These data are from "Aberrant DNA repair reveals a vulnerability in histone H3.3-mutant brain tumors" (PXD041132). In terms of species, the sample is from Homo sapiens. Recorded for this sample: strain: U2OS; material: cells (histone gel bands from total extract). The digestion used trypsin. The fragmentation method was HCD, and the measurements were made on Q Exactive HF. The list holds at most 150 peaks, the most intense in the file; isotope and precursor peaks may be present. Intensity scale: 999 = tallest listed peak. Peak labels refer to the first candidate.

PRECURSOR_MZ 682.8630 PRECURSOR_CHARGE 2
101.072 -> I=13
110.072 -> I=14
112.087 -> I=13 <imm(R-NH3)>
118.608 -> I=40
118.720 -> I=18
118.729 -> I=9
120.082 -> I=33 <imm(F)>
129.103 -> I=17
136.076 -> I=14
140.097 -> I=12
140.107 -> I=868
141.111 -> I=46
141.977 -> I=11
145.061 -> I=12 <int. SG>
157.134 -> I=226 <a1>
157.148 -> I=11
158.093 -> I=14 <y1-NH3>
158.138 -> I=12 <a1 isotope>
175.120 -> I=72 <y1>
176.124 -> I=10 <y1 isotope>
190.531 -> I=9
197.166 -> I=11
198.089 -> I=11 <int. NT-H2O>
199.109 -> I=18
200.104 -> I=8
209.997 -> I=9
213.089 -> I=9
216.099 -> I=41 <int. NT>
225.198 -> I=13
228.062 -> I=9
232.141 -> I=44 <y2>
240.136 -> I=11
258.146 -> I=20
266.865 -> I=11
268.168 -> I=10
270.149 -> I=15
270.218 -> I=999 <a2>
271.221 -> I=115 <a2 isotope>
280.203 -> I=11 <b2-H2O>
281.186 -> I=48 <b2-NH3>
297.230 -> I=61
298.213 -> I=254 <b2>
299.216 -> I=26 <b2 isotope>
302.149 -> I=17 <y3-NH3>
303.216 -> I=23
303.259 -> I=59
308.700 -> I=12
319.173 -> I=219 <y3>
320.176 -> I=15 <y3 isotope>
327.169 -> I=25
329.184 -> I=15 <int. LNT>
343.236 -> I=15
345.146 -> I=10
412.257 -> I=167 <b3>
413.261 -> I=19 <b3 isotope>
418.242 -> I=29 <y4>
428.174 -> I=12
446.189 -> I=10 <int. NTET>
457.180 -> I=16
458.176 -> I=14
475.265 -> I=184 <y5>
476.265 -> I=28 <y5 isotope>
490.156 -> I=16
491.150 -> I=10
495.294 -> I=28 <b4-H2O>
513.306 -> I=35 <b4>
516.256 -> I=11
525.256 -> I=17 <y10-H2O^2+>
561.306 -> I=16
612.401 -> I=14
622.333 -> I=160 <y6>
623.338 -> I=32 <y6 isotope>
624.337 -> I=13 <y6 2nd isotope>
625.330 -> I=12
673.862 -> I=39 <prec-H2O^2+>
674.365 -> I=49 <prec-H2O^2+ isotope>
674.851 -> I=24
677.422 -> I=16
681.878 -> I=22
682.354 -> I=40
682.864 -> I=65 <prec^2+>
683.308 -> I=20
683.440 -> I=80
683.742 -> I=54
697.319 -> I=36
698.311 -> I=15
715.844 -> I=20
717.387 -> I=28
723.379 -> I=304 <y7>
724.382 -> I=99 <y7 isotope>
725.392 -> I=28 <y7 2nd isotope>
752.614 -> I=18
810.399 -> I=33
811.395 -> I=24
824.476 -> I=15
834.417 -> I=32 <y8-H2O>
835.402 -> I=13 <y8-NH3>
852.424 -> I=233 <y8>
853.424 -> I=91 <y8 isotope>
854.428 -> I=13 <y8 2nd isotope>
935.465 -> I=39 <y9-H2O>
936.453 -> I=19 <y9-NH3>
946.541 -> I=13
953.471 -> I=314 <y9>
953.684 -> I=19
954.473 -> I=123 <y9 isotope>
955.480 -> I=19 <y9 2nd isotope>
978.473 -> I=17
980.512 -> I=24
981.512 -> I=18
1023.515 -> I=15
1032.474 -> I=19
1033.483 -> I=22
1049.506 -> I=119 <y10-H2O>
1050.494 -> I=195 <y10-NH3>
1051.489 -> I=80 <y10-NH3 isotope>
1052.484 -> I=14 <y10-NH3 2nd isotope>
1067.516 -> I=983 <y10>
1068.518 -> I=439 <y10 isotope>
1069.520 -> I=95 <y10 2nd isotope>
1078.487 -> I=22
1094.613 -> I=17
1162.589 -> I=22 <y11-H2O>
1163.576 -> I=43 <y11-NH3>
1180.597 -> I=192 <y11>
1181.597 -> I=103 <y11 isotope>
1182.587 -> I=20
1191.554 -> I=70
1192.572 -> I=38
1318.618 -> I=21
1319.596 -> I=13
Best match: K[+56.0262]LNTETFGVSGR
Conf.: good
PTMs: propionylation on K1
Elemental formula: C59H97N17O20
Monoisotopic mass: 1363.7096 Da
Precursor error: +1.4 ppm
Explained intensity: 74%
Organism: Homo sapiens
Precursor neutral mass: 1363.711 Da